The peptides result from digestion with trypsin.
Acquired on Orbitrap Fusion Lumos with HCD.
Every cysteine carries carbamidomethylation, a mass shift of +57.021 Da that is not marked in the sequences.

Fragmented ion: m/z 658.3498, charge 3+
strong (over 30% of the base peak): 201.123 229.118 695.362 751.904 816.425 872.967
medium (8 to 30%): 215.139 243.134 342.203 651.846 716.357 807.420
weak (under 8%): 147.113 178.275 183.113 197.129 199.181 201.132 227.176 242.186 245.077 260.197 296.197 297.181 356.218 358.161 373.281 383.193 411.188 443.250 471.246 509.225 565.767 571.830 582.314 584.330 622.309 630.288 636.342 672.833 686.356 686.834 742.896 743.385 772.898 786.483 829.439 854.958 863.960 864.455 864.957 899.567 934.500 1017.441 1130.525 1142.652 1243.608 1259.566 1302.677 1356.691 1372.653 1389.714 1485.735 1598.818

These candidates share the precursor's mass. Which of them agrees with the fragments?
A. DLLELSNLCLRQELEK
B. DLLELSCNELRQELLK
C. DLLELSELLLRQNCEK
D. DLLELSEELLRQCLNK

Final answer: B, DLLELSCNELRQELLK.

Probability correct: 99%
Fragment annotation: 147.113 [y(1)]; 199.181 [internal LL-CO]; 201.123 [a(2)]; 215.139 [internal LE-CO]; 227.176 [internal LL]; 229.118 [b(2)]; 242.186 [y(2)-H2O]; 243.134 [internal LE]; 260.197 [y(2)]; 342.203 [b(3)]; 356.218 [internal LLE]; 373.281 [y(3)]; 443.250 [a(4)]; 471.246 [b(4)]; 571.830 [y(9)++]; 582.314 [y(14)+++]; 584.330 [b(5)]; 651.846 [y(10)++]; 686.356 [y(11)-H2O++]; 695.362 [y(11)++]; 742.896 [y(12)-H2O++]; 743.385 [y(12)-NH3++]; 751.904 [y(12)++]; 786.483 [y(6)]; 807.420 [y(13)-H2O++]; 816.425 [y(13)++]; 863.960 [y(14)-H2O++]; 864.455 [y(14)-NH3++]; 864.957 [y(14)-NH3++ M+1]; 872.967 [y(14)++]; 899.567 [y(7)]; 1142.652 [y(9)]; 1302.677 [y(10)]; 1389.714 [y(11)]